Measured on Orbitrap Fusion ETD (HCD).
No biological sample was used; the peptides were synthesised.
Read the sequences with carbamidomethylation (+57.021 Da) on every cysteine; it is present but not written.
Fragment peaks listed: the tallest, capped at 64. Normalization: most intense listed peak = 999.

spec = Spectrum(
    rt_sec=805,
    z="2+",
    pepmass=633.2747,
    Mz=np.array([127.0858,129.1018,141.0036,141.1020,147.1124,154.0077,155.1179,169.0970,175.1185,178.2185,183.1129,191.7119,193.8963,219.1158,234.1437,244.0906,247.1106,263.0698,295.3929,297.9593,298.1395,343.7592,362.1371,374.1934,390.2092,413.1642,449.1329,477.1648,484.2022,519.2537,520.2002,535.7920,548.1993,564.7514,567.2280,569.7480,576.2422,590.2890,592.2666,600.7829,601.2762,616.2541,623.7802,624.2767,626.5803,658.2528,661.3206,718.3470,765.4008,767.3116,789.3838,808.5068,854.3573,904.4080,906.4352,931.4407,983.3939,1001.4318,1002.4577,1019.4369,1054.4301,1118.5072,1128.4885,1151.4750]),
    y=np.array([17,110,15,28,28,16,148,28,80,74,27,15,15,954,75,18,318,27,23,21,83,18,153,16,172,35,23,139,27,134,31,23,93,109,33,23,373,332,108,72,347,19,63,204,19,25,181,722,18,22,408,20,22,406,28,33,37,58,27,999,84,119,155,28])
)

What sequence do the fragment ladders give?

The precursor sits at m/z 633.2747 with charge 2+, so the neutral mass is 1264.535 Da.

y ions: C-terminus first, starting mass water plus a proton (19.018):
y1 175.1185: +156.1007 = R
y3 390.2092: +215.0907 = possibly N + T, or Q + S (order not shown)
y4 519.2537: +129.0445 = E
y5 590.2890: +71.0353 = A
y6 661.3206: +71.0316 = A
y7 718.3470: +57.0264 = G
y8 789.3838: +71.0368 = A
y9 904.4080: +115.0242 = D
y10 1019.4369: +115.0289 = D
y11 1118.5072: +99.0703 = V
How far from the last y ion to MH+? 147.03 = M(+15.99)

b series, read from the N-terminus, beginning at a proton (1.007):
b2 247.1106: +246.1033 = possibly M(+15.99) + V (order not shown)
b3 362.1371: +115.0265 = D
b4 477.1648: +115.0277 = D
b5 548.1993: +71.0345 = A

From these steps alone: M(+15.99)VDDAGAAE[215.0907]R.

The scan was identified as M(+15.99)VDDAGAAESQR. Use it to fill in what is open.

215.0907: SQ, 215.091 by calculation
Calculated mass 1264.535 Da; observed 1264.535 Da.

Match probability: 99%
Ion assignments:
m/z 1019.4369: y10+
m/z 219.1158: a2+
m/z 718.3470: y7+
m/z 789.3838: y8+
m/z 904.4080: y9+
m/z 601.2762: p-CH4SO++
m/z 590.2890: y5+
m/z 247.1106: b2+
m/z 661.3206: y6+
m/z 390.2092: y3+
m/z 362.1371: b3+
m/z 477.1648: b4+
m/z 519.2537: y4+
m/z 1118.5072: y11+
m/z 548.1993: b5+
m/z 298.1395: b3-CH4SO+
m/z 175.1185: y1+
m/z 1001.4318: y10-H2O+
m/z 413.1642: b4-CH4SO+
m/z 520.2002: a5+
m/z 484.2022: b5-CH4SO+
m/z 183.1129: b2-CH4SO+
m/z 658.2528: b7-H2O+
m/z 244.0906: internal-DAG